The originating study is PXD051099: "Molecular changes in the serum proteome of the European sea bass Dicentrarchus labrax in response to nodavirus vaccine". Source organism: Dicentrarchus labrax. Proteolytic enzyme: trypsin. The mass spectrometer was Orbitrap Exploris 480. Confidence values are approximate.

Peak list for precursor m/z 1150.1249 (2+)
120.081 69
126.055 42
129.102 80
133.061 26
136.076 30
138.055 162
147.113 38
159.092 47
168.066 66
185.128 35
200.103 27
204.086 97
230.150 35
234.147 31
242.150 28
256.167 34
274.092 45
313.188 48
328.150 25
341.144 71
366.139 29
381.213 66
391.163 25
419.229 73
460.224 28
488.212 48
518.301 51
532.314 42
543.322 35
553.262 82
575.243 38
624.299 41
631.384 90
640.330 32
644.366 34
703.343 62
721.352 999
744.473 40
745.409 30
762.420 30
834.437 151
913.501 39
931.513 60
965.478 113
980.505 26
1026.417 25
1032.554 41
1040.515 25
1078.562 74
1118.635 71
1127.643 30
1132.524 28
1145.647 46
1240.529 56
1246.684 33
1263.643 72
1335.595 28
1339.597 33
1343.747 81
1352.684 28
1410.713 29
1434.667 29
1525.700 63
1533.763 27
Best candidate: IAAYLVLMKDPQPTELAQLAN (confidence 80%)
Neutral mass: 2298.235 Da
Marked peaks:
| m/z | ion |
|---|---|
| 133.061 | y1+ |
| 185.128 | b2+ |
| 256.167 | b3+ |
| 419.229 | b4+ |
| 532.314 | b5+ |
| 631.384 | b6+ |
| 744.473 | b7+ |
| 1118.635 | b10+ |
| 1343.747 | b12+ |
| 762.420 | b14-H2O++ |
| 136.076 | Y immonium |